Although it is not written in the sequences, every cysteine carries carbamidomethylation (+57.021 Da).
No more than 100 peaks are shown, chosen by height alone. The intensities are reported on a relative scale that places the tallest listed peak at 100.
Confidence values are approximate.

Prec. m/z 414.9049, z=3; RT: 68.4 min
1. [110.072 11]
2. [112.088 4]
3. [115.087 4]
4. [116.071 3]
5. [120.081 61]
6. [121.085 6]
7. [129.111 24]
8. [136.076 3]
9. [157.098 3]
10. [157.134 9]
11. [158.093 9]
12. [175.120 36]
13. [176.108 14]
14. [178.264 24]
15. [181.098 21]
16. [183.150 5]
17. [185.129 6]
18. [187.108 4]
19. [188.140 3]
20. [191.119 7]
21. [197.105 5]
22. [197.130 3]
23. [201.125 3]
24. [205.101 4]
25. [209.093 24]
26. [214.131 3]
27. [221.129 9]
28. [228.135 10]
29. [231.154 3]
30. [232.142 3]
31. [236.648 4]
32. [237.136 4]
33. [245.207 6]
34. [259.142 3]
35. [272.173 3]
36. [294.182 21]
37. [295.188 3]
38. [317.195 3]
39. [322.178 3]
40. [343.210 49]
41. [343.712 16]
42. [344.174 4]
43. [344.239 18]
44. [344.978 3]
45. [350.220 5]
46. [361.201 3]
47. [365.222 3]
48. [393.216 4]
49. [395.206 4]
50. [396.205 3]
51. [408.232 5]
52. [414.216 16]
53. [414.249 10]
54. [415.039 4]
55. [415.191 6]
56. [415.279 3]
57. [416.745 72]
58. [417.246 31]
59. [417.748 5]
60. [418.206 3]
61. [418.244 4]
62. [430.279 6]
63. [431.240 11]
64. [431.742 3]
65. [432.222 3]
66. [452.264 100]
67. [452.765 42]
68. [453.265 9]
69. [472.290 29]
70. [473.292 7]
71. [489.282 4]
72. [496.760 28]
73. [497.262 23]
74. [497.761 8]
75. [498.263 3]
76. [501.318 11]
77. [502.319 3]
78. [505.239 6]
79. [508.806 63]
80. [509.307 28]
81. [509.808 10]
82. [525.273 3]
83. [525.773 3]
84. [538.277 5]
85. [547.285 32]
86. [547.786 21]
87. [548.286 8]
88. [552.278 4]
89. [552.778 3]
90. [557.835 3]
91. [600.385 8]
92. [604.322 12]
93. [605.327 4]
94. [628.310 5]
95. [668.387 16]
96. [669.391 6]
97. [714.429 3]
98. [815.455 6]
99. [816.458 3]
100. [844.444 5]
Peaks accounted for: 112.088 imm R-NH3, 120.081 imm F, 121.085 imm F 13C, 157.134 int. LA-CO, 158.093 y1-NH3, 175.120 y1, 185.129 int. LA, 197.130 int. PV, 201.125 int. VT, 209.093 b2-H2O, 214.131 int. GR, 228.135 y4-NH3 2+, 236.648 y4 2+, 259.142 y2-NH3, 322.178 b3-H2O, 343.210 y6 2+, 343.712 y6 2+ 13C, 361.201 int. FGR, 393.216 b4-H2O, 408.232 y7-NH3 2+, 416.745 y7 2+, 417.246 y7 2+ 13C, 417.748 y7 2+ 13C2, 452.264 y8 2+, 452.765 y8 2+ 13C, 453.265 y8 2+ 13C2, 472.290 y4, 473.292 y4 13C, 508.806 y9 2+, 509.307 y9 2+ 13C, 509.808 y9 2+ 13C2, 668.387 y6-NH3, 669.391 y6-NH3 13C, 815.455 y7-NH3, 816.458 y7-NH3 13C
Proposed peptide: EPLAFGRPVTR
Confidence: 0.99
Mods: none | Calculated mass: 1241.6881 Da | Intensity explained: 58% | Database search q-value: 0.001 | Source protein: Probable UDP-glucose 4-epimerase protein (RHE_PF00088, Q2JZK5) | Location: 13-23 | Taxon: Rhizobium etli

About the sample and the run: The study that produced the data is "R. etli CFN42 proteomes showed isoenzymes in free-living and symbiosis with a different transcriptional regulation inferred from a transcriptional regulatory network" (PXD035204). organism=Rhizobium etli CFN 42. Proteolysis was carried out with trypsin. Instrument used: LTQ. Fragmentation used: HCD.